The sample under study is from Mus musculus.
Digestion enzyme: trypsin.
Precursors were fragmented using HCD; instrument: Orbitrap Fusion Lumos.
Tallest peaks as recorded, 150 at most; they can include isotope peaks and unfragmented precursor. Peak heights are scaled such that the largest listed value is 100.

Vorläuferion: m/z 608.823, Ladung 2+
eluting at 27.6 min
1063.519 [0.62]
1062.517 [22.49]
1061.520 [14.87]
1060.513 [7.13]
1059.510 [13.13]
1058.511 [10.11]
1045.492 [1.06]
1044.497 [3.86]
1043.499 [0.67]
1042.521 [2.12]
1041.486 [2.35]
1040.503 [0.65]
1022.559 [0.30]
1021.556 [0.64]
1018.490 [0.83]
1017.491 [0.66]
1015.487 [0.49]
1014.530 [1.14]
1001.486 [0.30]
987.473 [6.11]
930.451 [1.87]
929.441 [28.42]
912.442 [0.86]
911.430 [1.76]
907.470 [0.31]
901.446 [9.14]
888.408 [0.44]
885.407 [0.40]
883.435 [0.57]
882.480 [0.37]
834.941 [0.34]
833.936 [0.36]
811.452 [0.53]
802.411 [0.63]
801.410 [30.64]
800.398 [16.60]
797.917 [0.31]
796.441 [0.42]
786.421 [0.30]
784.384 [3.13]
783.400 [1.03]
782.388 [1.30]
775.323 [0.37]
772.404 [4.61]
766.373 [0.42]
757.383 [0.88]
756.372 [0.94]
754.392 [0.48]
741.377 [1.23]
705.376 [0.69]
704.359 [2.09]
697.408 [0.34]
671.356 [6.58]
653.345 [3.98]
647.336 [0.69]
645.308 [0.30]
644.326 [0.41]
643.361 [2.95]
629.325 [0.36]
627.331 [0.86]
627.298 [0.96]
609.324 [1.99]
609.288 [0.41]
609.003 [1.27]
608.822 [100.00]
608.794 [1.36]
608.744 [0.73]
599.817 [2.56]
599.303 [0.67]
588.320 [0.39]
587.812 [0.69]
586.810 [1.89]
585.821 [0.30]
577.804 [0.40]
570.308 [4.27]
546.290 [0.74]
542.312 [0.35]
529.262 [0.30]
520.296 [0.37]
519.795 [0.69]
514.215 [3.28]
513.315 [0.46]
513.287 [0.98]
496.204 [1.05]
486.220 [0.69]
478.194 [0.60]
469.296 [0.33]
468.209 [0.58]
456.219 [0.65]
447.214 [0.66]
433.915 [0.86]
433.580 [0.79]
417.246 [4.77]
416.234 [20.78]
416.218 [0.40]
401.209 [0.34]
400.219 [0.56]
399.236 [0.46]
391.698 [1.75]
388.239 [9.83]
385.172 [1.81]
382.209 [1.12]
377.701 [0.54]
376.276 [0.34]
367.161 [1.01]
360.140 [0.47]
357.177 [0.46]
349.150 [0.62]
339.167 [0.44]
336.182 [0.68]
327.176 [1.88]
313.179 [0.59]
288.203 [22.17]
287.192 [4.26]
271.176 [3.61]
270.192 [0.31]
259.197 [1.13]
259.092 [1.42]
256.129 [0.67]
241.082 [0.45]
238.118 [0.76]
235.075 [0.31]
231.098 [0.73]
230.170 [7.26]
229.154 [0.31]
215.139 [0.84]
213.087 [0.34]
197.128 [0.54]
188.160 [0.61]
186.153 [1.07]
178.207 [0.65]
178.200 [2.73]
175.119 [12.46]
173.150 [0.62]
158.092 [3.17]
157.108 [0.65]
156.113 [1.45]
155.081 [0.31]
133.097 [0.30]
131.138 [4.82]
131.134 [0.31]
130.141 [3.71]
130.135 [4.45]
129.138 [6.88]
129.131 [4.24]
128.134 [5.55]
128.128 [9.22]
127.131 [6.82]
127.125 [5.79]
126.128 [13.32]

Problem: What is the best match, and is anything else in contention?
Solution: [TMT6plex]-GEPGTEEIR [99%]

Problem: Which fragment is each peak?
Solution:
- reporter ion, 126.128
- reporter ion, 127.125
- reporter ion, 127.131
- reporter ion, 128.128
- reporter ion, 128.134
- reporter ion, 129.131
- reporter ion, 129.138
- reporter ion, 130.135
- reporter ion, 130.141
- reporter ion, 131.134
- reporter ion, 131.138
- internal-PG, 155.081
- y1-H2O, 157.108
- y1-NH3, 158.092
- y1, 175.119
- internal-TE-H2O, 213.087
- tag ion, 230.170
- internal-TE, 231.098
- internal-PGT-H2O, 238.118
- internal-EE-H2O, 241.082
- internal-PGT, 256.129
- internal-EE, 259.092
- a1, 259.197
- y2-H2O, 270.192
- y2-NH3, 271.176
- b1, 287.192
- y2, 288.203
- internal-TEE, 360.140
- internal-EPGT, 385.172
- a2, 388.239
- y3-H2O, 399.236
- y3-NH3, 400.219
- y7++, 401.209
- b2, 416.234
- y3, 417.246
- b3, 513.287
- internal-PGTEE, 514.215
- y4-NH3, 529.262
- a4, 542.312
- y4, 546.290
- b4, 570.308
- precursor-H2O++, 599.817
- precursor++, 608.822
- precursor++ iso1, 609.324
- internal-PGTEEI, 627.298
- y5-H2O, 629.325
- a5, 643.361
- y5, 647.336
- b5-H2O, 653.345
- b5, 671.356
- y6, 704.359
- a6, 772.404
- b6-H2O, 782.388
- y7-NH3, 784.384
- b6, 800.398
- y7, 801.410
- y7 iso1, 802.411
- a7, 901.446
- b7-H2O, 911.430
- b7-H2O iso1, 912.442
- b7, 929.441
- b7 iso1, 930.451
- a8, 1014.530
- b8, 1042.521